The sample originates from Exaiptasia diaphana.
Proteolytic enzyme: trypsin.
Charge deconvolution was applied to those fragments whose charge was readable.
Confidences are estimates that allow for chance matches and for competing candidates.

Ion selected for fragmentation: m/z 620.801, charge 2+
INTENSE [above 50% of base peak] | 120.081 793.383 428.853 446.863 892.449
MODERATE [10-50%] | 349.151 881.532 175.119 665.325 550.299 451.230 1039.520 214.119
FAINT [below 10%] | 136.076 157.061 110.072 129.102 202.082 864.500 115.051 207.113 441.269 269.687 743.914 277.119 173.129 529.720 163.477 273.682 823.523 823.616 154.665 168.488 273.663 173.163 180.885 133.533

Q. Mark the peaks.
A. 175.119 y1 | 451.230 y3 | 550.299 y4 | 665.325 y5 | 793.383 y6 | 892.449 y7 | 1039.520 y8 | 202.082 b2 | 349.151 b3 | 277.119 internal FE | 120.081 imm F

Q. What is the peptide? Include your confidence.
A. NSFVQDVFER [0.99]

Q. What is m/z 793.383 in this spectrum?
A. The ion observed at m/z 793.383 is y6. It represents the last 6 residues (QDVFER), charge 1+.

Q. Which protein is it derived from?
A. Histone H4 (A0A913YCL0), residues 165 to 174 (other genes whose proteins hold it: 8).

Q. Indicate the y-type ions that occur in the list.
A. y1, y3, y4, y5, y6, y7 and y8.

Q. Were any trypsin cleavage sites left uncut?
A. No.